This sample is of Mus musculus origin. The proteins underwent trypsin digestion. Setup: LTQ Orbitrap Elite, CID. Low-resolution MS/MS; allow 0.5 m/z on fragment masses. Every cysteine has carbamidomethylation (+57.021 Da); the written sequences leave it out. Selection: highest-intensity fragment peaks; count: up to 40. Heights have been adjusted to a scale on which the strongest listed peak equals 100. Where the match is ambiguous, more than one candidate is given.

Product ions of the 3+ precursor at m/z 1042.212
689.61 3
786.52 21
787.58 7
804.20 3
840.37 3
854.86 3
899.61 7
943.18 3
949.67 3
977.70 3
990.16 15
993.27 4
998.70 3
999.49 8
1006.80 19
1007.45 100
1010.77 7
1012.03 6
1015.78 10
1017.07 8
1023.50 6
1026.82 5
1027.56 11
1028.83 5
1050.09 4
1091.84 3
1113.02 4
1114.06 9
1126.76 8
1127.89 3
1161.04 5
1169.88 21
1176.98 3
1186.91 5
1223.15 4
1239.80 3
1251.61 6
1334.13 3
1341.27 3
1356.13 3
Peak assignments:
  689.61 y7
  786.52 y8 +P
  899.61 y9 +L
  1027.56 y10 +Q
  1126.76 y11 +V
  1239.80 y12 +I
  1015.78 y19^2
  999.49 b18^2
  1169.88 b21^2 +VQL
  1007.45 y19-H2O^2
  787.58 y8+i
  1127.89 y11+i
Rank 1: AFSDPFVEAEKSNLAYDIVQLPTGLTGIK isolated at M+1 (confidence 85%)
Modifications: none; Chemical formula: C143H223N33O45; Protein match: Heat shock 70 kDa protein 4 (Hspa4, Q61316); Location: 74-102